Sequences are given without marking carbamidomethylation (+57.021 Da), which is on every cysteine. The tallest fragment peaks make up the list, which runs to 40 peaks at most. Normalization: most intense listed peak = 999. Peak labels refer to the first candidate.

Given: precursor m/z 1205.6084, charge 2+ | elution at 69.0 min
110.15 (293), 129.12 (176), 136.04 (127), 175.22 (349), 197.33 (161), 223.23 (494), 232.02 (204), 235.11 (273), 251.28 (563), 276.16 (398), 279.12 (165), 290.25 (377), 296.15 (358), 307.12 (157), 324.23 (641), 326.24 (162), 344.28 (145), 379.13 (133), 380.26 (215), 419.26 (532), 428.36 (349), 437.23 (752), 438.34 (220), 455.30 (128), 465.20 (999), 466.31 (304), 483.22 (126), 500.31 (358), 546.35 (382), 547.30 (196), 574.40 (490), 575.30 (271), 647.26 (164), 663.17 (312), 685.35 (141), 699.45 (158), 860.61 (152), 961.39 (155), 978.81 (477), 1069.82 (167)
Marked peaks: 175.22 [y1 +R], 500.31 [y4 +PVE], 663.17 [y5 +Y], 1069.82 [y9], 251.28 [b2 +HI], 437.23 [b3 +W], 574.40 [b4 +H], 483.22 [y4-17], 419.26 [b3-18], 223.23 [a2], 546.35 [a4], 136.04 [immonium Y], 438.34 [b3 13C]
Top hit: HIWHPYTSMTSPLPVYPVER (good)
Elemental formula: C113H164N28O29S
Calculated monoisotopic mass: 2409.1940 Da
Bond coverage: 7 of 19
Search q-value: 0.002

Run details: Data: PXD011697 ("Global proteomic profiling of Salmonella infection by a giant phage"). Sample conditions: organism: Salmonella enterica serovar Typhimurium; material: cells; medium: M9CA medium with glucose. Digestion protease: trypsin. Spectra were acquired on Orbitrap Fusion Lumos. Fragment tolerance: 0.5 m/z.